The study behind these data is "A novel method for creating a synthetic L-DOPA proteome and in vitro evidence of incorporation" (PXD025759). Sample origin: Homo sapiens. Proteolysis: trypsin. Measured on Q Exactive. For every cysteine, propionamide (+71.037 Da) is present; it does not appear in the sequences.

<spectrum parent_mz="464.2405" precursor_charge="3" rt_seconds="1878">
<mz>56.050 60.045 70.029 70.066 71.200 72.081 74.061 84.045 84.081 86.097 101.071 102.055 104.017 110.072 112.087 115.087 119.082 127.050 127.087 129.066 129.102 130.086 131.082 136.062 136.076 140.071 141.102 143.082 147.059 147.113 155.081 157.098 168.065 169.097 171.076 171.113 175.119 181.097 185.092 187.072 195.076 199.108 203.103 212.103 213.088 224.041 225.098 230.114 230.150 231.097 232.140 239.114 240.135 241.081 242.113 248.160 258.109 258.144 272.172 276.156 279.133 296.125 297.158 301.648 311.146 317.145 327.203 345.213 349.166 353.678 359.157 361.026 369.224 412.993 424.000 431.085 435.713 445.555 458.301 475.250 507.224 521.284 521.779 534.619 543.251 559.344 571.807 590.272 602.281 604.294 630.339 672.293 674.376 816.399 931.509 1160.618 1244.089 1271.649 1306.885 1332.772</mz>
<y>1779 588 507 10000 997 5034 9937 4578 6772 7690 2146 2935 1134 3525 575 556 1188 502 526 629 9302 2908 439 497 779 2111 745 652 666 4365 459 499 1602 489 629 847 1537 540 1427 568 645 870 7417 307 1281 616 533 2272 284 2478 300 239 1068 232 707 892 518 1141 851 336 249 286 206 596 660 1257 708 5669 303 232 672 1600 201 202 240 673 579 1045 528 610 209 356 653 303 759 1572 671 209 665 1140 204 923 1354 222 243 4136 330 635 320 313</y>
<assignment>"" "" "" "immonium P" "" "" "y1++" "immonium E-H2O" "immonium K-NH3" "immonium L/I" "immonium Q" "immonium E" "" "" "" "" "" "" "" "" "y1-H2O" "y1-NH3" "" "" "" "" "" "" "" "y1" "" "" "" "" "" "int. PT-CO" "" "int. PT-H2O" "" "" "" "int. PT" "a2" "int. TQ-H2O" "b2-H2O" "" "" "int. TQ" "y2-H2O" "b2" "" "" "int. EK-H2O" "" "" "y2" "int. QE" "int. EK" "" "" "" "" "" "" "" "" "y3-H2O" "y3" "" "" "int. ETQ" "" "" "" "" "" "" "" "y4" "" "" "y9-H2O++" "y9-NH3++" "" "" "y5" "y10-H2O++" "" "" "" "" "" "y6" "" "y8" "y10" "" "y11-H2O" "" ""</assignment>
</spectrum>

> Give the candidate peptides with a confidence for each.
TETQEKN(deam)TLPTK
Confidence: confident
Could also be: none

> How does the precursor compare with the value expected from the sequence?
The theoretical m/z is 464.2402, which gives an error of +0.7 ppm.

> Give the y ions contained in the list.
y1, y2, y3, y4, y5, y6, y8 and y10.

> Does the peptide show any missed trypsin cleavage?
1 found, after K6.